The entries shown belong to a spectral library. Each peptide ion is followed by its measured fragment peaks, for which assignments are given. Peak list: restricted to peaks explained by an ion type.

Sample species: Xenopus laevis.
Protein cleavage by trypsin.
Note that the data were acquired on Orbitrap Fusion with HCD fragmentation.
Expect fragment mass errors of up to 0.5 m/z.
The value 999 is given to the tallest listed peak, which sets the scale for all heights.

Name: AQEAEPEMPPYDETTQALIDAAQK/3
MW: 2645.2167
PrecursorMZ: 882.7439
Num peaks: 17
129.09 791 y1-H2O
136.07 726 imm(Y)
275.26 301 y2
329.10 570 b3
346.21 433 y3
417.18 581 y4
529.17 544 b5
530.11 235 b5 M+1
532.31 533 y5
645.25 543 y6
758.42 999 y7
829.48 781 y8
886.31 837 b8
957.54 596 y9
958.57 416 y9 M+1
1058.51 286 y10
1059.45 405 y19++
Confidence: very strong

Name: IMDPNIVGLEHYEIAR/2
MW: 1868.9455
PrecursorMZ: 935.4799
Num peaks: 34
136.11 63 imm(Y)
175.21 112 y1
217.16 141 a2
341.12 51 y3-H2O
359.23 77 y3
360.22 112 b3
440.18 102 b4-NH3
543.26 55 a5
571.23 170 b5
572.13 63 b5 M+1
650.44 94 y11++
651.31 125 y5
652.28 69 y5 M+1
684.24 171 b6
685.28 64 b6 M+1
756.02 939 y13++
783.38 61 b7
788.40 223 y6
789.32 72 y6 M+1
813.51 245 y14++
917.43 238 y7
918.43 86 y7 M+1
1030.47 141 y8
1087.52 999 y9
1088.47 473 y9 M+1
1186.57 767 y10
1187.54 383 y10 M+1
1299.68 145 y11
1300.72 90 y11 M+1
1413.81 63 y12
1414.77 56 y12 M+1
1510.70 159 y13
1625.69 50 y14
1626.83 61 y14 M+1
Confidence: very strong

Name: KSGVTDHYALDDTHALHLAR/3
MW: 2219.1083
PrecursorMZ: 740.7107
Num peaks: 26
136.08 259 imm(Y)
158.11 169 y1-NH3
175.05 471 y1
246.17 277 y2
344.17 392 a4
359.01 773 y3
409.42 354 y7++
496.15 378 y4
517.44 409 y9++
570.20 266 b6-H2O
588.28 439 b6
609.30 806 y5
680.26 848 y6
698.18 911 y19+++
748.82 505 y13++
806.48 270 b15++
817.43 999 y7
863.05 349 b16++
918.33 306 y8
925.21 214 y16++
974.42 335 y17++
1033.38 168 y9
1046.92 747 y19++
1148.48 230 y10
1149.51 196 y10 M+1
1302.48 246 b12
Confidence: very strong